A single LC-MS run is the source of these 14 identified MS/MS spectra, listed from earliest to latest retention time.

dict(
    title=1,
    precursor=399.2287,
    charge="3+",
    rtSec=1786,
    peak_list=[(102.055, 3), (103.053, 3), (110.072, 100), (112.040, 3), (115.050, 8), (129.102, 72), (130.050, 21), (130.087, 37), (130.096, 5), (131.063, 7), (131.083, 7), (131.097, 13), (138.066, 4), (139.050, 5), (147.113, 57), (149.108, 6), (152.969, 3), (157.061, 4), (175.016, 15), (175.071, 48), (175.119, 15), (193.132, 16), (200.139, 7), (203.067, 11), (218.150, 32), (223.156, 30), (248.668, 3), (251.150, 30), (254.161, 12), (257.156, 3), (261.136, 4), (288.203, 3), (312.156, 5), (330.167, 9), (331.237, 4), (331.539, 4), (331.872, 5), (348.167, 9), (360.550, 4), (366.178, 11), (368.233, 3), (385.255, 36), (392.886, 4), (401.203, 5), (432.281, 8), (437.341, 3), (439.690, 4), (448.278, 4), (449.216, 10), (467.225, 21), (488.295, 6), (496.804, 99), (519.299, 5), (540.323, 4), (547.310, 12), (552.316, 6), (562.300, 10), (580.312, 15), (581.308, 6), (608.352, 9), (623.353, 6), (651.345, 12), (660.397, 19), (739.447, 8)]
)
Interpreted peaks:
* 175.119 = y1
* 288.203 = y2
* 385.255 = y3
* 193.132 = y3^2+
* 739.447 = y6
* 448.278 = y7^2+
* 496.804 = y8^2+
* 331.539 = y8^3+
* 540.323 = y9^2+
* 360.550 = y9^3+
* 203.067 = b2
* 368.233 = y3-NH3
* 248.668 = y4-NH3^2+
* 488.295 = y8-NH3^2+
* 175.071 = a2
* 392.886 = precursor-H2O^3+
* 608.352 = int(PRPEK)
* 102.055 = E immonium
* 331.872 = y8^3+ iso1
Best match: DSPRPEKPLR isolated at M+1
Match confidence: 0.99
Protein's organism: Physcomitrium patens

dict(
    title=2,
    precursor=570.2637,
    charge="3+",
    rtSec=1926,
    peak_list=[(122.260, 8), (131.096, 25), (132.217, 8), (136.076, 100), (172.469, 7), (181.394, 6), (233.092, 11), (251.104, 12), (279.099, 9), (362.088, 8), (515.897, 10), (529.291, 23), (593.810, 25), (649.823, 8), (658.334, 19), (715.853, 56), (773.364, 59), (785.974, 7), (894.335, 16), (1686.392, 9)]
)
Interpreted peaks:
* 529.291 = y9^2+
* 593.810 = y10^2+
* 658.334 = y11^2+
* 715.853 = y12^2+
* 773.364 = y13^2+
* 279.099 = b2
* 649.823 = y11-NH3^2+
* 251.104 = a2
* 136.076 = Y immonium
Best match: YDDEESESRPTKPR
Match confidence: 0.90
Protein's organism: Physcomitrium patens

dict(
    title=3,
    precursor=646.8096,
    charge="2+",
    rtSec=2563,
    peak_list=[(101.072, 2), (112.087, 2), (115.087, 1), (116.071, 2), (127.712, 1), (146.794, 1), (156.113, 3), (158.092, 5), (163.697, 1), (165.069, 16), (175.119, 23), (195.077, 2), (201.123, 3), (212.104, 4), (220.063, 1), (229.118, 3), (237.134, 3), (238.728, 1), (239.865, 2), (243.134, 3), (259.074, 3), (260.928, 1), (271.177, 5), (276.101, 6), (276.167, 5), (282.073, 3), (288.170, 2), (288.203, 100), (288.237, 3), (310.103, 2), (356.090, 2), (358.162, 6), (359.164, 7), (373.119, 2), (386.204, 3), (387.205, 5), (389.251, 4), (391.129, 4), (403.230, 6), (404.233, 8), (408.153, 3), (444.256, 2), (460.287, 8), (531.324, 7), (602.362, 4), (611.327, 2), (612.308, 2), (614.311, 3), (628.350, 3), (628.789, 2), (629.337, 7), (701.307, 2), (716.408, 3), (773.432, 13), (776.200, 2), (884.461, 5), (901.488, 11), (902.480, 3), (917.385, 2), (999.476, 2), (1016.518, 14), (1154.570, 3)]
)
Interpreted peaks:
* 175.119 = y1
* 276.167 = y2
* 389.251 = y3
* 460.287 = y4
* 531.324 = y5
* 602.362 = y6
* 716.408 = y7
* 773.432 = y8
* 901.488 = y9
* 1016.518 = y10
* 276.101 = b2
* 391.129 = b3
* 158.092 = y1-NH3
* 884.461 = y9-NH3
* 999.476 = y10-NH3
* 212.104 = b2-CH4SO
* 259.074 = b2-NH3
* 373.119 = b3-H2O
* 614.311 = precursor-CH4SO^2+
* 101.072 = Q immonium
* 112.087 = R-NH3 immonium
Best match: M(+15.99)QDQGNAAAITR isolated at M+1
Match confidence: 0.99
Protein's organism: Physcomitrium patens

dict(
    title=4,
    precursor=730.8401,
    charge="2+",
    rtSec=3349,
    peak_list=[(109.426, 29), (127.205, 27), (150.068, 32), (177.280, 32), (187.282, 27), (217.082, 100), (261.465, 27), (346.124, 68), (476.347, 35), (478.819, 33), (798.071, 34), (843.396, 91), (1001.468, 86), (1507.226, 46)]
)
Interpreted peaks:
* 843.396 = y7
* 1001.468 = y9
* 217.082 = b2
* 346.124 = b3
Best match: SEEIGTPEEQGQR isolated at M+1
Match confidence: 0.90
Protein's organism: Physcomitrium patens

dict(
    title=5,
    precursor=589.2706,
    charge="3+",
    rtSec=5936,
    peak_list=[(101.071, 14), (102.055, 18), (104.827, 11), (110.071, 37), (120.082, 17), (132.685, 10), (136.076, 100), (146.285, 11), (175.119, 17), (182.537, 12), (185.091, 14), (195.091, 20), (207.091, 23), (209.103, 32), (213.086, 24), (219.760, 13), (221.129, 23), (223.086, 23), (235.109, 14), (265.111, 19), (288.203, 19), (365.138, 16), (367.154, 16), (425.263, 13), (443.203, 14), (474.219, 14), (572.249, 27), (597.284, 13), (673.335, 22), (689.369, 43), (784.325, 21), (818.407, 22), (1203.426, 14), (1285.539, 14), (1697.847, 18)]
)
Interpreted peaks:
* 175.119 = y1
* 425.263 = y3
* 689.369 = y5
* 818.407 = y6
* 597.284 = y9^2+
* 209.103 = b2
* 443.203 = b4
* 572.249 = b5
* 784.325 = b7
* 185.091 = int(PD-CO)
* 213.086 = int(PD)
* 235.109 = int(AY)
* 102.055 = E immonium
* 110.071 = H immonium
* 136.076 = Y immonium
Best match: HAYAEPDYETYLHR isolated at M+1
Match confidence: 0.99

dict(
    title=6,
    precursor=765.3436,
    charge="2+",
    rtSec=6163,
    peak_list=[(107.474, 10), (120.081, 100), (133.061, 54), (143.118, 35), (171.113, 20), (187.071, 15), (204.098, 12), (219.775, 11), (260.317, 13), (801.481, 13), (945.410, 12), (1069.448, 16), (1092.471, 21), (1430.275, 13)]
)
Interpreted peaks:
* 133.061 = y1
* 204.098 = y2
* 171.113 = b2
* 945.410 = b9
* 1092.471 = b10
* 187.071 = y2-NH3
* 1069.448 = y9-NH3
* 143.118 = a2
* 120.081 = F immonium
Best match: AVSGEKDEEFFSAN
Match confidence: 0.90
Protein's organism: Physcomitrium patens

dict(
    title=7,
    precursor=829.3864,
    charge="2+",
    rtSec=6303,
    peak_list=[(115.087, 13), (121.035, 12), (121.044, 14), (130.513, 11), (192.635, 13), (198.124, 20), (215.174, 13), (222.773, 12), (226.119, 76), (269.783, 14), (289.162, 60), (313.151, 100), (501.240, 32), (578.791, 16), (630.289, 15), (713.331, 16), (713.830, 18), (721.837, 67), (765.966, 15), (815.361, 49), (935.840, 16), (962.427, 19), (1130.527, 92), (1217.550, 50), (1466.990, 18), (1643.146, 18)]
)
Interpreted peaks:
* 289.162 = y2
* 501.240 = y4
* 630.289 = y5
* 815.361 = y8
* 962.427 = y9
* 1130.527 = y11
* 1217.550 = y12
* 721.837 = y14^2+
* 713.331 = y14-NH3^2+
* 198.124 = int(PQ-CO)
* 226.119 = int(PQ)
* 313.151 = int(PQS)
* 713.830 = y14-NH3^2+ iso1
Best match: DVPQSPAFGGAEPDNR isolated at M+1
Match confidence: 0.99

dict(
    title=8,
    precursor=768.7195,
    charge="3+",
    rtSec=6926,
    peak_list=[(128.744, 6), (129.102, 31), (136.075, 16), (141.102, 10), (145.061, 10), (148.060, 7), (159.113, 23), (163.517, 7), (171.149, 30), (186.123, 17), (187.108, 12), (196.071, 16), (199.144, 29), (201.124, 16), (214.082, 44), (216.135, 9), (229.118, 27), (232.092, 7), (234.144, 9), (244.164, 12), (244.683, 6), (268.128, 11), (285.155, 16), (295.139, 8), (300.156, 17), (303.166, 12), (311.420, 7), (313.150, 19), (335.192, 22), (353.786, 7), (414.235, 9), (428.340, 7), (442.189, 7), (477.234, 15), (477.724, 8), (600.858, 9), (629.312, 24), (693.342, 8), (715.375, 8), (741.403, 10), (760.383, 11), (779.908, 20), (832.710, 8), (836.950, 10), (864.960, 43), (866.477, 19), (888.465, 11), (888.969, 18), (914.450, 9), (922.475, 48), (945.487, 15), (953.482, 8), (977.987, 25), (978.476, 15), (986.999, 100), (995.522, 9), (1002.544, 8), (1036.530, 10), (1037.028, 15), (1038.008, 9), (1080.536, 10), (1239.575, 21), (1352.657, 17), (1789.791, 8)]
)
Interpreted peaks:
* 234.144 = y2
* 335.192 = y3
* 693.342 = y6
* 779.908 = y13^2+
* 864.960 = y15^2+
* 922.475 = y16^2+
* 986.999 = y17^2+
* 1036.530 = y18^2+
* 145.061 = b2
* 232.092 = b3
* 129.102 = y1-H2O
* 216.135 = y2-H2O
* 977.987 = y17-H2O^2+
* 978.476 = y17-NH3^2+
* 214.082 = b3-H2O
* 313.150 = b4-H2O
* 442.189 = b5-H2O
* 300.156 = int(GIE)
* 1037.028 = y18^2+ iso1
Best match: GSSVEDGIERPLLQEQTETSK isolated at M+1
Match confidence: 0.99
Protein's organism: Physcomitrium patens

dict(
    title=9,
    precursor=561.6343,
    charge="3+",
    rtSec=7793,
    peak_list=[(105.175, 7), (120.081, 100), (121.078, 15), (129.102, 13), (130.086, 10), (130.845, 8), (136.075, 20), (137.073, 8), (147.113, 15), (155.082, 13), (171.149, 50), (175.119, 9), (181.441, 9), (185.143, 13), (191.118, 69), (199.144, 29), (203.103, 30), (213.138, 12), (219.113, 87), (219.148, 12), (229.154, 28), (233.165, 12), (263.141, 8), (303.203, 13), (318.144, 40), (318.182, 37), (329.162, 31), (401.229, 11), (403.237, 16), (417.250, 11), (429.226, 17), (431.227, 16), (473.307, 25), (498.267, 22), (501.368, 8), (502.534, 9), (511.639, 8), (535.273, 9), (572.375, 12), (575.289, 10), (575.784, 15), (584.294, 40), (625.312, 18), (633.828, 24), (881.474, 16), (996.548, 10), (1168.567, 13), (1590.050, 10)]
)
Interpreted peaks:
* 147.113 = y1
* 303.203 = y3
* 473.307 = y5
* 572.375 = y6
* 881.474 = y9
* 498.267 = y10^2+
* 584.294 = y12^2+
* 633.828 = y13^2+
* 219.113 = b2
* 318.182 = b3
* 417.250 = b4
* 129.102 = y1-H2O
* 130.086 = y1-NH3
* 229.154 = y2-NH3
* 575.289 = y12-H2O^2+
* 575.784 = y12-NH3^2+
* 191.118 = a2
* 171.149 = int(VV-CO)
* 199.144 = int(VV)
* 120.081 = F immonium
Best match: AFVVVGDNN(+0.98)GHVGLGVK
Match confidence: 0.95

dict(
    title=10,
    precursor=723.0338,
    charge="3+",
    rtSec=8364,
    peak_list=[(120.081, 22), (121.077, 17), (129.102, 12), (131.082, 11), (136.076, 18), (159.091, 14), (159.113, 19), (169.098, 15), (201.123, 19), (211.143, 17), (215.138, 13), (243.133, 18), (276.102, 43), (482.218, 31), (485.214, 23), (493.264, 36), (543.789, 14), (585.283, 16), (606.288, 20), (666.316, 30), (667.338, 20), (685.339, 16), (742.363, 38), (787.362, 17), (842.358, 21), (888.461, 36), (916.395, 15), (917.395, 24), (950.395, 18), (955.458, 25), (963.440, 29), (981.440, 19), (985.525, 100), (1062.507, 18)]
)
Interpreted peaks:
* 888.461 = y8
* 985.525 = y9
* 493.264 = y9^2+
* 543.789 = y10^2+
* 666.316 = b6
* 981.440 = b9
* 129.102 = y1-H2O
* 201.123 = y2-NH3
* 742.363 = y14-NH3^2+
* 963.440 = b9-H2O
* 482.218 = b9-H2O^2+
* 1062.507 = b10-H2O
* 169.098 = int(PA)
* 215.138 = int(EI-CO)
* 243.133 = int(EI)
Best match: LVNHSDPMSVTPAEIDELAK isolated at M+1
Match confidence: 0.90
Protein's organism: Physcomitrium patens

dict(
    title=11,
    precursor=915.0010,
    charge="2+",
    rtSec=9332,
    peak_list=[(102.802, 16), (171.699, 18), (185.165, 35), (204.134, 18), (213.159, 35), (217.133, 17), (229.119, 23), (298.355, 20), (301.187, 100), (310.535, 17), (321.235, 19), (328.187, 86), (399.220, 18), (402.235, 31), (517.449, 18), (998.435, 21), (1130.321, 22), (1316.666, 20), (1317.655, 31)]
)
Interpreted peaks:
* 204.134 = y2
* 301.187 = y3
* 402.235 = y4
* 213.159 = b2
* 328.187 = b3
* 185.165 = a2
* 229.119 = int(DL)
Best match: LVDLAC(+57.02)EQLTLVATPGK isolated at M+1
Match confidence: 0.90
Protein's organism: Physcomitrium patens

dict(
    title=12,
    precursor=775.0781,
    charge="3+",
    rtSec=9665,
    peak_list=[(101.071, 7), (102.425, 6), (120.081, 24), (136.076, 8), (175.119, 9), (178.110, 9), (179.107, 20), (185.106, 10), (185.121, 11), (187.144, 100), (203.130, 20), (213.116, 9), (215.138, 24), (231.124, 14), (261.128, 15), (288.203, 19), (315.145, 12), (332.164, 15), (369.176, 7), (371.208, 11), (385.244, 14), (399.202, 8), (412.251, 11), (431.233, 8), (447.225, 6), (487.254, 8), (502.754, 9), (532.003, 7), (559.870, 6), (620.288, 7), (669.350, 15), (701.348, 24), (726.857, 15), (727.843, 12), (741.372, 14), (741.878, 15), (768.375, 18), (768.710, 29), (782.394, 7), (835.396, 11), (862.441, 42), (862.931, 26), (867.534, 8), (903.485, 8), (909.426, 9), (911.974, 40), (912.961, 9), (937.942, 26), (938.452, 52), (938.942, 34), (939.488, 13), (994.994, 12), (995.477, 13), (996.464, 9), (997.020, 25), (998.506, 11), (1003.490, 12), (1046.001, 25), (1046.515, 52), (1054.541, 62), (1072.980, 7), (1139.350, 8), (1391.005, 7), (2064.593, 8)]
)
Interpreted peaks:
* 175.119 = y1
* 288.203 = y2
* 741.372 = y11^2+
* 862.441 = y13^2+
* 911.974 = y14^2+
* 997.020 = y16^2+
* 1054.541 = y17^2+
* 215.138 = b2
* 369.176 = b4-H2O
* 862.931 = b15-H2O^2+
* 187.144 = a2
* 136.076 = Y immonium
* 741.878 = y11^2+ iso1
Best match: TLDGLVLEPLREENYYEIR isolated at M+1
Match confidence: 0.90
Protein's organism: Physcomitrium patens

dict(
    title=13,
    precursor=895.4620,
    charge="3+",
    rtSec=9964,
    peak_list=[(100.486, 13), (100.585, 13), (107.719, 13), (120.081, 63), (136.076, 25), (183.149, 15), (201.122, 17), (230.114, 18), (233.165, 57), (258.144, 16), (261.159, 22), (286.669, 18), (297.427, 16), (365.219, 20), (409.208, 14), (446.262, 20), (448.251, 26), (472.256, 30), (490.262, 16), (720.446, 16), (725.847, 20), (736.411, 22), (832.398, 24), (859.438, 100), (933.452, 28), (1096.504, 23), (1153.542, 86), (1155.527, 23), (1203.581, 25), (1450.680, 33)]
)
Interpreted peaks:
* 446.262 = y4
* 832.398 = y7
* 933.452 = y8
* 1096.504 = y9
* 1153.542 = y10
* 859.438 = y16^2+
* 261.159 = b2
* 490.262 = b5
* 736.411 = b7
* 258.144 = y2-H2O
* 472.256 = b5-H2O
* 233.165 = a2
* 201.122 = int(TV)
* 230.114 = int(TQ)
* 365.219 = int(PPIG)
* 120.081 = F immonium
* 136.076 = Y immonium
Best match: FIASAVFTQPPIGTVGYTEEQAVEK isolated at M+2
Match confidence: 0.85
Protein's organism: Physcomitrium patens

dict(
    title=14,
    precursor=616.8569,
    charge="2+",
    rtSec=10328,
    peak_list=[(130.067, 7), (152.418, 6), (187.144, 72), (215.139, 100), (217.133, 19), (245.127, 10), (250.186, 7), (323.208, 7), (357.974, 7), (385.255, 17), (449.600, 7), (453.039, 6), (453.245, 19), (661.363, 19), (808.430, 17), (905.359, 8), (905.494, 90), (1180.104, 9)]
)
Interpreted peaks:
* 385.255 = y3
* 661.363 = y5
* 808.430 = y6
* 905.494 = y7
* 453.245 = y7^2+
* 215.139 = b2
* 187.144 = a2
* 217.133 = int(PF-CO)
* 245.127 = int(PF)
Best match: TLIPFFEPIR
Match confidence: 0.99
Protein's organism: Physcomitrium patens

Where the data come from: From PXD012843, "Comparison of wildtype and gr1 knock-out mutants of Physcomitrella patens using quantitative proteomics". Source species: Physcomitrium patens. The study asks how loss of the plastid/mitochondrial glutathione reductase GR1 affects the moss proteome and redox balance. Wild-type background (redox sensor line) and gr1 knockout protonema were metabolically labelled with 15N and mixed, under low light or after 1 h of high light, with one label swap per light condition. Sample details: material: protonema; treatment: high light; time: 1 h; mixed genotypes: wild type background (plastid roGFP2 sensor line) and gr1 knockout. The protease here was trypsin. Acquisition: HCD on Q Exactive.